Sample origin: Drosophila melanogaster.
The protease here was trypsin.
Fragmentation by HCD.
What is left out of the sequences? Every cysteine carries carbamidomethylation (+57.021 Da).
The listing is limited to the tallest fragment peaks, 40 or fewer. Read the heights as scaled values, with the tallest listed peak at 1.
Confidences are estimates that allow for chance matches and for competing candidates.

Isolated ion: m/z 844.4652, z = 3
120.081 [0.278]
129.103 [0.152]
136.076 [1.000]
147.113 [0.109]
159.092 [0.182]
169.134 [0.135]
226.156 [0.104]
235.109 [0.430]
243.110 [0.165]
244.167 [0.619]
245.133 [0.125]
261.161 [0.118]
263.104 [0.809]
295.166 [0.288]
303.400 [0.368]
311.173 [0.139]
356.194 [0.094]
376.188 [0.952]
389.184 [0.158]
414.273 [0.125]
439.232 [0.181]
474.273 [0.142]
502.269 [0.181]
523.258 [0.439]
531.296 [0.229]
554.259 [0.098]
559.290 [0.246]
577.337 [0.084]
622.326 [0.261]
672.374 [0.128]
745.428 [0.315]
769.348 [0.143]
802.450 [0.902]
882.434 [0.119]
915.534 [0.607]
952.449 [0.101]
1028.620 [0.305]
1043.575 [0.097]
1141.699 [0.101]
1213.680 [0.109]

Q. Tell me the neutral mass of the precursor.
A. 2530.374 Da = 3 × (m/z − 1.00728).

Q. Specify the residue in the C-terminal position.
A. Lysine (K).

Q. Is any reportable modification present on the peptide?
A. No modification to report.

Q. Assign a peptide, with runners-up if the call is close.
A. DFLFVSQDPVNQLLLGPAYGIPK, probability 90%

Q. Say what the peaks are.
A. {"120.081": "immonium F", "129.103": "y1-H2O", "136.076": "immonium Y", "147.113": "y1", "226.156": "y2-H2O", "235.109": "a2", "243.110": "internal NQ", "244.167": "y2", "261.161": "internal FL", "263.104": "b2", "311.173": "internal PVN", "356.194": "internal NQL", "376.188": "b3", "389.184": "internal GPAY", "414.273": "y4", "439.232": "internal PVNQ", "502.269": "internal PAYGI", "523.258": "b4", "577.337": "y5", "622.326": "b5", "745.428": "y7", "802.450": "y8", "915.534": "y9", "952.449": "b8", "1028.620": "y10", "1141.699": "y11"}